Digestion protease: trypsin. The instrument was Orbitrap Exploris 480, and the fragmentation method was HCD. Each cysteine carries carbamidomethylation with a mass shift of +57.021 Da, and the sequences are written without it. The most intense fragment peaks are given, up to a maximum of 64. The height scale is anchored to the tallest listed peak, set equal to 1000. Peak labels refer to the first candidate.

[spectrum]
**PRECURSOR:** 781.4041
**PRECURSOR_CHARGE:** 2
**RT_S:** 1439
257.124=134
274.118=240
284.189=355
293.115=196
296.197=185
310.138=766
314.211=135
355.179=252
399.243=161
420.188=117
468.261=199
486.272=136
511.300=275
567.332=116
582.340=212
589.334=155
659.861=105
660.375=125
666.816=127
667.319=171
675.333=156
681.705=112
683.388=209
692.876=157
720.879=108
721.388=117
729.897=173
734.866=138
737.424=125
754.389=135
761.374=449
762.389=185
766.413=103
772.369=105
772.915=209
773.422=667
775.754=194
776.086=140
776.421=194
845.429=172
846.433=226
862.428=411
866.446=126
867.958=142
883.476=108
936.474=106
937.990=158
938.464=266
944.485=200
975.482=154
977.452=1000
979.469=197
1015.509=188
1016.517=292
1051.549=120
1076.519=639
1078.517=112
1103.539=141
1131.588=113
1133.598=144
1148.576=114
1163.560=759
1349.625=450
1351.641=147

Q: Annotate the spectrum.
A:
399.243 → b3
468.261 → b4-H2O
486.272 → b4
567.332 → b5-H2O
589.334 → y5
666.816 → y12-NH3++
667.319 → y12-NH3++ M+1
675.333 → y12++
761.374 → y7
862.428 → y8
977.452 → y9
1076.519 → y10
1163.560 → y11
1349.625 → y12

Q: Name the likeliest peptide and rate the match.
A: IVWSVDTGDTIEAR
Match confidence: 90%

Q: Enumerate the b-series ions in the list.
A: b3 and b4.